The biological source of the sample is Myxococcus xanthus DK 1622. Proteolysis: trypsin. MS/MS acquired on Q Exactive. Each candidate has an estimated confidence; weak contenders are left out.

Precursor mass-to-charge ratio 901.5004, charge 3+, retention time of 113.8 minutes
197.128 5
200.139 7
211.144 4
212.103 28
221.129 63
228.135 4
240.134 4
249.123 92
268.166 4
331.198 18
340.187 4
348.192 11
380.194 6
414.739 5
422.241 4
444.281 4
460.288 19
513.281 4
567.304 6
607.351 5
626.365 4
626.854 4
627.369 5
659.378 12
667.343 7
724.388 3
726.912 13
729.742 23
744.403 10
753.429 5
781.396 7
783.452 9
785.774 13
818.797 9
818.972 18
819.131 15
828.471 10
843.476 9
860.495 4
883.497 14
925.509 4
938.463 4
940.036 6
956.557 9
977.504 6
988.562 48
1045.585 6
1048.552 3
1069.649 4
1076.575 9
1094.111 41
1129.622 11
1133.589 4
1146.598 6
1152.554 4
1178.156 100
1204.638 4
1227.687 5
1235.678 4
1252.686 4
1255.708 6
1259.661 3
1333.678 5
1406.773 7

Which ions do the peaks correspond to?
460.29 y4, 828.47 y7 +RPD, 414.74 y7++, 626.85 y11++, 726.91 y13++ +SI, 783.45 y14++ +L, 818.97 y15++ +A, 883.50 y16++ +E, 940.04 y17++ +L, 988.56 y18++ +P, 1045.59 y19++ +N, 1094.11 y20++ +P, 1129.62 y21++ +A, 1178.16 y22++ +P, 785.77 y22+++, 1227.69 y23++ +V, 818.80 y23+++, 249.12 b2 +TF, 348.19 b3 +V, 1235.68 y11-NH3, 1048.55 b10-H2O, 221.13 a2, 197.13 int VP, 211.14 int PL, 212.10 int PN, 268.17 int VPA, 340.19 int PLE, 380.19 int PAPN, 422.24 int PNPL, 819.13 y23+++ isotope

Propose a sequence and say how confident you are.
1. TFVPAPNPLEALSIPVLDRPDALTR: almost certain